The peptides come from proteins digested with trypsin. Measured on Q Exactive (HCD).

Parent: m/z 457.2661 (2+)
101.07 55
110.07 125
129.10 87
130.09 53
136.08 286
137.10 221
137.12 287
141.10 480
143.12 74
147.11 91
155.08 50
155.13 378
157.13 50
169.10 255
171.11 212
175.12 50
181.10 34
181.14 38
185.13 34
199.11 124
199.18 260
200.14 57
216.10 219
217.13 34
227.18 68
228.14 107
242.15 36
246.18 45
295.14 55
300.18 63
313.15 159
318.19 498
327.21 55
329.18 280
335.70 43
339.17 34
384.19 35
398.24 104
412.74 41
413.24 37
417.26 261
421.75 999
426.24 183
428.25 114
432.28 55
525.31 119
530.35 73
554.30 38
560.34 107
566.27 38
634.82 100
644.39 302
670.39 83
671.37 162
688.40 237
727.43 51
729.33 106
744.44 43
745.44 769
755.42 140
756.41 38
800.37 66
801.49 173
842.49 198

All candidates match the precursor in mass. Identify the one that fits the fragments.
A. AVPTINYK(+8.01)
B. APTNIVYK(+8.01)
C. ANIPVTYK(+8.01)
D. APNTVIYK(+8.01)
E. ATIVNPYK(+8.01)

Final answer: B, APTNIVYK(+8.01).

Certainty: near certain
Labelled peaks: y1 (155.13), y2 (318.19), y3 (417.26), y4 (530.35), y5 (644.39), y6 (745.44), y7 (842.49), y7++ (421.75), b2 (169.10), b4 (384.19), y1-H2O (137.12), y2-H2O (300.18), y6-H2O (727.43), y7-H2O++ (412.74), y7-NH3++ (413.24), a2 (141.10), a3 (242.15), int. PT-CO (171.11), int. PT-H2O (181.10), int. PT (199.11), int. NI-CO (200.14), int. TN (216.10), int. NI (228.14), int. PTN-H2O (295.14), int. PTN (313.15), int. TNI (329.18), int. TNIV (428.25), int. PTNIV (525.31), immonium Y (136.08)